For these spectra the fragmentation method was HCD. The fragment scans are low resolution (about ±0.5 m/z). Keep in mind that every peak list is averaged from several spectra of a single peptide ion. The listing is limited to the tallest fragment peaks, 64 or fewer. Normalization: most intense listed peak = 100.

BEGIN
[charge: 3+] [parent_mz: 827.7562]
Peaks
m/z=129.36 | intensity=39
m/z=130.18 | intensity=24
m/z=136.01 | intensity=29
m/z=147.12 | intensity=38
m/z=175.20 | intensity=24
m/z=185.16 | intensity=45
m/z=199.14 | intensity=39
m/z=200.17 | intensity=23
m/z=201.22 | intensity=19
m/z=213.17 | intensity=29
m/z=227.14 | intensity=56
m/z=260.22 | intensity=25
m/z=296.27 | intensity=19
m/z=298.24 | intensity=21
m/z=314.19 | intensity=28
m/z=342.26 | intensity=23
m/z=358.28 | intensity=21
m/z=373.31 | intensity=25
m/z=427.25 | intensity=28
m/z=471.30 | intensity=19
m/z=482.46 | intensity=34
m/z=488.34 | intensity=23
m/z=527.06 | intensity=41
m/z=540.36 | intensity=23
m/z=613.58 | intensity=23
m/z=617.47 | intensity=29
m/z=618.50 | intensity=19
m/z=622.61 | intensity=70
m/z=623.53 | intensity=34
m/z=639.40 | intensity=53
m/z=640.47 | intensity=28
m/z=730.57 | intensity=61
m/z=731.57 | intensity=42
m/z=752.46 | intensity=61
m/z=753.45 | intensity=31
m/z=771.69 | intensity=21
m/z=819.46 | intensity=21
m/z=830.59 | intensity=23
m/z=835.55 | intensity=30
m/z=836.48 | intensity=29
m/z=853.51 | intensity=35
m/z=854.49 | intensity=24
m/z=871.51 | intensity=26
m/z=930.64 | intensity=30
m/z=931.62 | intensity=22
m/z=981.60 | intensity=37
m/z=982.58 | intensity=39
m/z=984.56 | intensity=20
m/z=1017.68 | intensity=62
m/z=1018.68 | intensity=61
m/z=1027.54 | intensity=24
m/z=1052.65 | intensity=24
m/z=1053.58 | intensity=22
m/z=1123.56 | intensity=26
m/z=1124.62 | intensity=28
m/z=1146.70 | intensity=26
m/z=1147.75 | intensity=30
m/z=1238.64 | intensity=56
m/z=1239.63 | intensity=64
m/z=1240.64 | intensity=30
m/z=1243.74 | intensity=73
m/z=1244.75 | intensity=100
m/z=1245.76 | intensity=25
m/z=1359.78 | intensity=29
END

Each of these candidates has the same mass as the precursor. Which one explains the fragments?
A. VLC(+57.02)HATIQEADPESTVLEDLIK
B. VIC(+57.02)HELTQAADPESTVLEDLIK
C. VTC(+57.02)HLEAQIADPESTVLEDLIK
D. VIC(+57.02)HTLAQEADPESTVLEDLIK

Answer: B, VIC(+57.02)HELTQAADPESTVLEDLIK. For the b and y ions, the match counts are 17 for A, 22 for B, 20 for C and 17 for D.

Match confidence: very high, 99%
Matched peaks: 147.12 = y1; 185.16 = a2; 213.17 = b2; 260.22 = y2; 373.31 = y3 or b3; 427.25 = b7^2; 471.30 = y4-NH3; 488.34 = y4; 527.06 = b9^2; 613.58 = y11-H2O^2; 617.47 = y5; 622.61 = y11^2; 639.40 = b5; 640.47 = b5 isotope; 730.57 = y6; 752.46 = b6; 753.45 = b6 isotope; 835.55 = b7-H2O; 853.51 = b7; 854.49 = b7 isotope; 930.64 = y8; 931.62 = y8 isotope; 981.60 = b8; 1017.68 = y9; 1052.65 = b9; 1123.56 = b10; 1146.70 = y10; 1238.64 = b11; 1243.74 = y11